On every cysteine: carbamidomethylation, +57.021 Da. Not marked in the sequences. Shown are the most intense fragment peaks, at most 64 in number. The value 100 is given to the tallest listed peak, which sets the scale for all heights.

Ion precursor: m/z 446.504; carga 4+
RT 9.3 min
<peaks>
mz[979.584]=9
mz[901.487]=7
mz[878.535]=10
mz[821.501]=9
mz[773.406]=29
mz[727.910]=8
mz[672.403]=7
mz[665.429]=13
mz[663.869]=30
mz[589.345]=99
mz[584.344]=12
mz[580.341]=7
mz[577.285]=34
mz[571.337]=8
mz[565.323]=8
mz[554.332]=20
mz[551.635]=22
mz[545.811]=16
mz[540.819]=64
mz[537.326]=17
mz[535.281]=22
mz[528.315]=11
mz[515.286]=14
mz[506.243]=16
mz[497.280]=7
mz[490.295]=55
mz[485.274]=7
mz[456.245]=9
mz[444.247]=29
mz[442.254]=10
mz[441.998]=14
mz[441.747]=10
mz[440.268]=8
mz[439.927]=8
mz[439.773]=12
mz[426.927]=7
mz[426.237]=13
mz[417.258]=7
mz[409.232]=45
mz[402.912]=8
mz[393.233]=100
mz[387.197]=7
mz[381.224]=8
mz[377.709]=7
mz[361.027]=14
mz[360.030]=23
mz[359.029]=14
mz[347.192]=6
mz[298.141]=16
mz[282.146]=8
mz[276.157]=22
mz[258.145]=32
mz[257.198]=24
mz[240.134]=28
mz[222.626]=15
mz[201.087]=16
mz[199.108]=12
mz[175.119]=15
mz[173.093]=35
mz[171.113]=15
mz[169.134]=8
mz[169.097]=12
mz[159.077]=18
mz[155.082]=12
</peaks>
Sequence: AEKKPAEKKPVATEEK
Conf.: very high, 99%
Mods: none | Cleavages seen: 9 of 15 | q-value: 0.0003 | Observed mass: 1781.987 Da | Order not shown by the fragments: A1-E2, A6-E7, P10-V11, T13-E14, E15-K16
Fragment annotation: 276.157 (y2) | 506.243 (y4) | 577.285 (y5) | 773.406 (y7) | 663.869 (y12^2) | 727.910 (y13^2) | 528.315 (y14^3) | 201.087 (b2) | 554.332 (b5) | 377.709 (b7^2) | 402.912 (b11^3) | 258.145 (y2-H2O) | 173.093 (a2) | 441.998 (p-H2O^4) | 442.254 (p-NH3^4) | 298.141 (int PAE) | 426.237 (int KPAE)
Probable second peptide in the scan: SAPTTGGVKKPHR (3+), giving 159.077 (b2) | 175.119 (y1) | 409.232 (y3) | 537.326 (y4) | 878.535 (y8) | 979.584 (y9)

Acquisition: Material from Nicotiana benthamiana was analysed. The sample: material: leaf; treatment: vehicle (DMSO). Protease: trypsin. Spectra were recorded on Q Exactive using HCD fragmentation.